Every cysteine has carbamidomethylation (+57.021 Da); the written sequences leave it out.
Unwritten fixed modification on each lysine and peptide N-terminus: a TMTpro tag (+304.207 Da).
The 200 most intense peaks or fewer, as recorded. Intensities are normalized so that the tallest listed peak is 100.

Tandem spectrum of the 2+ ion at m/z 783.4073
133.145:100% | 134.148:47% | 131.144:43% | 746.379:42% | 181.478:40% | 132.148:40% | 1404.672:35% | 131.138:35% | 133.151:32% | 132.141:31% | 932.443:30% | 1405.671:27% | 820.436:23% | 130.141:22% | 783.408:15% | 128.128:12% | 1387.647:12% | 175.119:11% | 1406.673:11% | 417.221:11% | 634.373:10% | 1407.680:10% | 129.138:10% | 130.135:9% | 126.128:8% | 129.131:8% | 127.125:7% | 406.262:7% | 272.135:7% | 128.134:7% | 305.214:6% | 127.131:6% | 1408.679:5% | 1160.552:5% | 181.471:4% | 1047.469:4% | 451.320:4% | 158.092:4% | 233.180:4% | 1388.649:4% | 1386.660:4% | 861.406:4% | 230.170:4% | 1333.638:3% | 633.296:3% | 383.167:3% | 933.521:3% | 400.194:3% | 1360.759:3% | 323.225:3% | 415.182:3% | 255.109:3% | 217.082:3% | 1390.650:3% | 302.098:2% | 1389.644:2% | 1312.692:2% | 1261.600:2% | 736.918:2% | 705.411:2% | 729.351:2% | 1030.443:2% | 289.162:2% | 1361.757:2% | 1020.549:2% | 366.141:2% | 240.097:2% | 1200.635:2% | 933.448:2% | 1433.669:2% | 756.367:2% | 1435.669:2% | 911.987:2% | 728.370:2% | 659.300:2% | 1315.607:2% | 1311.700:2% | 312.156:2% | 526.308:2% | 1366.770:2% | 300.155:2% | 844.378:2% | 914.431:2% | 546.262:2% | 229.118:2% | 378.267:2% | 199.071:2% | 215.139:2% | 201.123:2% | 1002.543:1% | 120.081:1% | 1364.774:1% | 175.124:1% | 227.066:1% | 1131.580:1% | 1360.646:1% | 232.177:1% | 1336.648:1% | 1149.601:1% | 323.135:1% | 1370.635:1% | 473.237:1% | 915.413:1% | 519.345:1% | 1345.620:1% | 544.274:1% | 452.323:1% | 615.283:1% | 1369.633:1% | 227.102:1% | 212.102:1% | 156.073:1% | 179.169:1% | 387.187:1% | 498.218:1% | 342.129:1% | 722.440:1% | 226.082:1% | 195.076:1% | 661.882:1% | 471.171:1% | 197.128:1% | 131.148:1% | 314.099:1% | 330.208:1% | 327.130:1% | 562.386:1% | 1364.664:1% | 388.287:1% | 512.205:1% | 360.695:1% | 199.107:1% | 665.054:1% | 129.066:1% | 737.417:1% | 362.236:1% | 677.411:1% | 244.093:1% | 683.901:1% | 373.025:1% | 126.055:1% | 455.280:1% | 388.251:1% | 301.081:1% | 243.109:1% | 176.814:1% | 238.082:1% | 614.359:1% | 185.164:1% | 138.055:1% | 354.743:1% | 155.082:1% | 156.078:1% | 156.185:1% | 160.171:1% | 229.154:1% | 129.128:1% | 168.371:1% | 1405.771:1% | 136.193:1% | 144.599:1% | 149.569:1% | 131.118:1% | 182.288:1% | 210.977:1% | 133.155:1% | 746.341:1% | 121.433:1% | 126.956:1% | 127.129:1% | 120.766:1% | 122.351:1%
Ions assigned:
175.119,y1 +R
289.162,y2 +N
417.221,y3 +Q
546.262,y4 +E
633.296,y5 +S
746.379,y6 +I
861.406,y7 +D
932.443,y8 +A
1047.469,y9 +D
1160.552,y10 +L
406.262,b1 +T
519.345,b2 +L
634.373,b3 +D
705.411,b4 +A
820.436,b5 +D
933.521,b6 +I
1020.549,b7 +S
1149.601,b8 +E
158.092,y1-NH3
272.135,y2-NH3
400.194,y3-NH3
615.283,y5-H2O
728.370,y6-H2O
729.351,y6-NH3
844.378,y7-NH3
914.431,y8-H2O
915.413,y8-NH3
1030.443,y9-NH3
1002.543,b7-H2O
1131.580,b8-H2O
378.267,a1
677.411,a4
783.408,parent 2+
199.071,int(SE-H2O)
201.123,int(IS)
217.082,int(SE)
229.118,int(LD)
243.109,int(QN)
300.155,int(LDA)
302.098,int(DAD)
387.187,int(ADIS)
415.182,int(LDAD)
305.214,whole tag
126.128,reporter ion
127.125,reporter ion
127.129,reporter ion
127.131,reporter ion
128.128,reporter ion
128.134,reporter ion
129.128,reporter ion
129.131,reporter ion
129.138,reporter ion
130.135,reporter ion
130.141,reporter ion
131.138,reporter ion
131.144,reporter ion
131.148,reporter ion
132.141,reporter ion
132.148,reporter ion
133.145,reporter ion
133.151,reporter ion
133.155,reporter ion
134.148,reporter ion
933.448,y8 isotope
Best candidate: TLDADISEQNR
Probability: 0.99
Other possibilities: nothing close
Formula: C58[13C]7H109N17[15N]2O25
Calculated monoisotopic mass: 1564.8018 Da
Share of listed intensity explained: 69%
Observed mass: 1564.800 Da

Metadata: Species listed for the study: Homo sapiens and Mus musculus. Conditions of this sample: run type: fraction series; material: hippocampus; tmt channels: wild type and Crbn knockout mice (4 each); fraction: 7. Proteins were cut into peptides with trypsin. MS/MS on Orbitrap Eclipse, fragmentation by HCD.